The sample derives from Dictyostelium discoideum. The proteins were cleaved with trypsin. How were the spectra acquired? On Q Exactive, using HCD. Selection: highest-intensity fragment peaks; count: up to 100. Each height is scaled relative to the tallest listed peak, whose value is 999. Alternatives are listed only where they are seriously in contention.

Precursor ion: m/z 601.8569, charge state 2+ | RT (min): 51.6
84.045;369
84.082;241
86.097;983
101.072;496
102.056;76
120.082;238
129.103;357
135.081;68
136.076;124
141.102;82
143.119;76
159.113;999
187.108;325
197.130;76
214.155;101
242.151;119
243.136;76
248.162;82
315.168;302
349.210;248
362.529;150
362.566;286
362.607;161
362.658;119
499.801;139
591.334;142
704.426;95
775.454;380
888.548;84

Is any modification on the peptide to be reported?
No modifications to list.

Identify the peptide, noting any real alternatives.
SVQLAIEITTK
Match confidence: very strong, 99%
Not ruled out: none

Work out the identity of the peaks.
248.162 [y2+] | 349.210 [y3+] | 591.334 [y5+] | 704.426 [y6+] | 775.454 [y7+] | 888.548 [y8+] | 187.108 [b2+] | 315.168 [b3+] | 129.103 [y1-H2O+] | 499.801 [y9-H2O++] | 159.113 [a2+] | 214.155 [internal-QL-CO] | 242.151 [internal-QL] | 243.136 [internal-IE] | 84.045 [imm E-H2O] | 84.082 [imm K-NH3] | 86.097 [imm L/I] | 101.072 [imm Q] | 102.056 [imm E]